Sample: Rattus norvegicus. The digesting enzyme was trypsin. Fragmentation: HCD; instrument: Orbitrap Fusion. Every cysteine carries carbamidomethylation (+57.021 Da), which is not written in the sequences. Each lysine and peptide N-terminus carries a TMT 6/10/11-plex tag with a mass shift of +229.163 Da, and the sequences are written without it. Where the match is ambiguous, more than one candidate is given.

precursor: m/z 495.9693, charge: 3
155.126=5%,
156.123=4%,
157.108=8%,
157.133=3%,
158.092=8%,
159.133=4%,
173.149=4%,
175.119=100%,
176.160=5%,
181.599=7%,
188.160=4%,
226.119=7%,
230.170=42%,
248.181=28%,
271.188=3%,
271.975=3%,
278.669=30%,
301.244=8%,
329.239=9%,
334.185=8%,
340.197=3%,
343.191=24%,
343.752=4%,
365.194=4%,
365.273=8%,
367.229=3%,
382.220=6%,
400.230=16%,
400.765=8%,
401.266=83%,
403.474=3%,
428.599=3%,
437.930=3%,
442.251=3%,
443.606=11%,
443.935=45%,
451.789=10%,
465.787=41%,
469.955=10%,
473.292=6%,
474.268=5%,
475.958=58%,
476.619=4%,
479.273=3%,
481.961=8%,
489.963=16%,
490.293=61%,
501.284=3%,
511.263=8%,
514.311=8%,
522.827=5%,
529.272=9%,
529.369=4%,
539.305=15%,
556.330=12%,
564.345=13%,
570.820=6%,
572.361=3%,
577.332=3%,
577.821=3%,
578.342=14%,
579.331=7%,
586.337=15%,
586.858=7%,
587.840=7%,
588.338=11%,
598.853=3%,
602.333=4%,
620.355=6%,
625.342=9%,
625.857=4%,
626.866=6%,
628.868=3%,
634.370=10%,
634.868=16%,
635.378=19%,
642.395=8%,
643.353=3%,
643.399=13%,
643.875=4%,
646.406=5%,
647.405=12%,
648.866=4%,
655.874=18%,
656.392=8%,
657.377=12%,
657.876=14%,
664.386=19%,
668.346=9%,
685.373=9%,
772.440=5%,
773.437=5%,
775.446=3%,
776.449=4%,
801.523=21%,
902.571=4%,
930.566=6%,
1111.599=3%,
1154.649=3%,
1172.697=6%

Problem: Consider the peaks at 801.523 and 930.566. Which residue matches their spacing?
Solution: The peaks are 129.043 apart, matching glutamate (E) with residue mass 129.043.

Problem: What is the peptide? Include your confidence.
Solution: VKDEPQRR (99%)

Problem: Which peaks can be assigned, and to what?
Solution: {"157.11": "y1-H2O", "158.09": "y1-NH3", "175.12": "y1", "226.12": "internal PQ", "230.17": "tag ion", "278.67": "y4²⁺", "301.24": "a1", "329.24": "b1", "334.19": "y5-H2O²⁺", "343.19": "y5²⁺", "343.75": "b2²⁺", "382.22": "internal PQR", "401.27": "b3²⁺", "442.25": "y3-NH3", "465.79": "b4²⁺", "473.29": "internal KD", "489.96": "p-H2O³⁺", "490.29": "p-NH3³⁺", "511.26": "internal EPQR", "514.31": "b5²⁺", "539.31": "y4-NH3", "556.33": "y4", "570.82": "y7-NH3²⁺", "578.34": "b6²⁺", "579.33": "y7²⁺", "602.33": "internal KDE", "656.39": "b7²⁺", "668.35": "y5-NH3", "685.37": "y5", "801.52": "b3", "902.57": "a4", "930.57": "b4"}

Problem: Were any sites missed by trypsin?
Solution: Uncut after K2 and R7; total 2.

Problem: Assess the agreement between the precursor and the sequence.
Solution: Expected m/z 495.9682; deviation +2.1 ppm.

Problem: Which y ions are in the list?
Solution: y1, y4, y5 and y7.